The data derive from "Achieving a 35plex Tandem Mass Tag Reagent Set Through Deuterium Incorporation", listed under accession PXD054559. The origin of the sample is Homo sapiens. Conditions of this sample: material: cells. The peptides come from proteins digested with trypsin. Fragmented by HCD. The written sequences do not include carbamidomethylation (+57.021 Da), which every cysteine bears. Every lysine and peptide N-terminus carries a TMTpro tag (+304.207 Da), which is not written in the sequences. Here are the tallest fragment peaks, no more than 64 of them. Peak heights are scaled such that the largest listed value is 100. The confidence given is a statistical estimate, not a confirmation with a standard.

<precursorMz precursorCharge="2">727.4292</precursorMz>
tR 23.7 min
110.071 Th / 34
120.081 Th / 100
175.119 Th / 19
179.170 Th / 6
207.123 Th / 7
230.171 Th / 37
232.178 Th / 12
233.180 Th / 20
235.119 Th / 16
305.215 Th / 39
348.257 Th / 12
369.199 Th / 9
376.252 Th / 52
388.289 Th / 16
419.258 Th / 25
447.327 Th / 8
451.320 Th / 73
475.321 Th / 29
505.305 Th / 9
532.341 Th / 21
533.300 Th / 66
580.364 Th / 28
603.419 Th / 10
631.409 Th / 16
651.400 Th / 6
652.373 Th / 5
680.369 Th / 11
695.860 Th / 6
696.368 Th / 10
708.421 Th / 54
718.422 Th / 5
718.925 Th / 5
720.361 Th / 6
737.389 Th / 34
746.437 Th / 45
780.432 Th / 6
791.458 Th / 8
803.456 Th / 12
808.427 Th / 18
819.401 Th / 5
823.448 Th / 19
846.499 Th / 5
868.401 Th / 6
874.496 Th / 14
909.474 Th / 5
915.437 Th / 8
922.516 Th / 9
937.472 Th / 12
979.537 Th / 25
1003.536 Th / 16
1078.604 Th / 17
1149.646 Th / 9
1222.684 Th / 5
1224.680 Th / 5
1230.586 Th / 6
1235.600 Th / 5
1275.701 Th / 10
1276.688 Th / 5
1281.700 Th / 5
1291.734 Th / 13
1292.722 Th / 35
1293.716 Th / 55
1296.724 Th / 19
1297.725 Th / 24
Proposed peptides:
#1 AVGVDGAEK, near certain
PTMs: only the fixed ones
Formula: C51[13C]14H110N12[15N]4O20
Calculated mass: 1452.8433 Da
Share of listed intensity explained: 42%
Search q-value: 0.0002
From protein: PHD finger protein 20-like protein 1 (PHF20L1, A8MW92)
Residues the ladder does not order: none
Fragment ions: 305.215 (intact tag) | 348.257 (a(1)) | 376.252 (b(1)) | 447.327 (a(2)) | 451.320 (y(1)) | 475.321 (b(2)) | 532.341 (b(3)) | 580.364 (y(2)) | 603.419 (a(4)) | 631.409 (b(4)) | 651.400 (y(3)) | 708.421 (y(4)) | 718.422 (precursor-H2O++) | 718.925 (precursor-H2O++ isotope) | 746.437 (b(5)) | 803.456 (b(6)) | 823.448 (y(5)) | 846.499 (a(7)) | 874.496 (b(7)) | 922.516 (y(6)) | 979.537 (y(7)) | 1003.536 (b(8)) | 1078.604 (y(8))